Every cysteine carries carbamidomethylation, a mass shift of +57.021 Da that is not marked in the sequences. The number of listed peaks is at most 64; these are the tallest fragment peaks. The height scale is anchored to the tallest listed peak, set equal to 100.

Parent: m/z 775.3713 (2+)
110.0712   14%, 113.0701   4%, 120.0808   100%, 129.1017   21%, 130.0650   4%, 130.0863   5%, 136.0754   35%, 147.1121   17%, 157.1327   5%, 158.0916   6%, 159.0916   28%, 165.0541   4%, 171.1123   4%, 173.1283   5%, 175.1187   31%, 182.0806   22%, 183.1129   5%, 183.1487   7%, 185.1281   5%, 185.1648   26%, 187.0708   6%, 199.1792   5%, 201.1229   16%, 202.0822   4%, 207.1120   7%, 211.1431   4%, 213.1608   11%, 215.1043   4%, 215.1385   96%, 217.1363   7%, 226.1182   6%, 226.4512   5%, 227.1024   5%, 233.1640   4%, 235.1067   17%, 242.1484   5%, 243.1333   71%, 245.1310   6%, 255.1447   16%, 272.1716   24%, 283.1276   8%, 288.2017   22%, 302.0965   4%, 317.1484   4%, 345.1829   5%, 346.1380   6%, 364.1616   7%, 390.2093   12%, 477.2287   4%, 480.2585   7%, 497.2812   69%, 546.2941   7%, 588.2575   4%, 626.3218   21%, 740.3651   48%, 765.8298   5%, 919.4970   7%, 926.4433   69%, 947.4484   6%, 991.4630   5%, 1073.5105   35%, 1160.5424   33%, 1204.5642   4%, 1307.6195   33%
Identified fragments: y1 +R (175.1187), y2 +P (272.1716), y4 +PQ (497.2812), y5 +E (626.3218), y6 +N (740.3651), y7 +W (926.4433), y8 +F (1073.5105), y9 +S (1160.5424), y10 +F (1307.6195), b2 +LE (243.1333), b4 +FS (477.2287), y1-NH3 (158.0916), y2-NH3 (255.1447), y4-NH3 (480.2585), a2 (215.1385), int. FS-CO (207.1120), int. PQ (226.1182), int. EP (227.1024), int. FS (235.1067), imm F (120.0808), imm W (159.0916)
Hits:
#1 LEFSFWNEPQPR [0.99]
Calculated monoisotopic mass: 1548.7361 Da | Explained intensity: 67% | Backbone bonds with an ion: 9 of 11 | Taxon: Homo sapiens | Order not shown by the fragments: L1-E2, P9-Q10

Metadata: Source organism: Homo sapiens. Fragmentation = HCD.